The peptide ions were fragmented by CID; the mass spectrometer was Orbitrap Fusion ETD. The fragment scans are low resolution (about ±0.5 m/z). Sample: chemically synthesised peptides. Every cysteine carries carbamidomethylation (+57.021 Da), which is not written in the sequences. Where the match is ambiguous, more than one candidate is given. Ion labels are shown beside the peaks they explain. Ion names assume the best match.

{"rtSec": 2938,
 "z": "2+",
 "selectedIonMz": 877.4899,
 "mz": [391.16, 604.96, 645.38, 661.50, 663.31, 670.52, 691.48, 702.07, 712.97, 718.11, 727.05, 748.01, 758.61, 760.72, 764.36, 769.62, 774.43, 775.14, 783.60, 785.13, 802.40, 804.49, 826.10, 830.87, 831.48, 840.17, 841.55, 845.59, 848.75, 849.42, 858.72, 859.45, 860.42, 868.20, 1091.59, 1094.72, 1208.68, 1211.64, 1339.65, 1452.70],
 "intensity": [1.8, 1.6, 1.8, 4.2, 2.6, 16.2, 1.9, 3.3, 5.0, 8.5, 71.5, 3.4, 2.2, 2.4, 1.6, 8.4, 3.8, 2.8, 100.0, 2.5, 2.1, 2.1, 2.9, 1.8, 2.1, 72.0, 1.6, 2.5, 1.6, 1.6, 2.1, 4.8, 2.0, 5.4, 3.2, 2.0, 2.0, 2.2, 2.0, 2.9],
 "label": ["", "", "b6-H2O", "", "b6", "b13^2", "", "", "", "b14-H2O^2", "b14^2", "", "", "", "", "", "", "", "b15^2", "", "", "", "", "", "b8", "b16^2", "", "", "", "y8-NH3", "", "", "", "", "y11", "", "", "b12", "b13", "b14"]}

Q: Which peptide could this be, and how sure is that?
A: IIMAAYPAGHSVQLILG [secure, 99%]

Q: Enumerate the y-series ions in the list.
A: y11.

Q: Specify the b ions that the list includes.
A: b6, b8, b12, b13, b14, b15 and b16.

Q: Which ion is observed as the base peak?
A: The peak at m/z 783.60 comes from b15^2, that is, the first 15 residues (IIMAAYPAGHSVQLI), charge 2+.

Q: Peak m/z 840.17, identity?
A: m/z 840.17 is assigned as b16^2, that is, the first 16 residues (IIMAAYPAGHSVQLIL), charge 2+.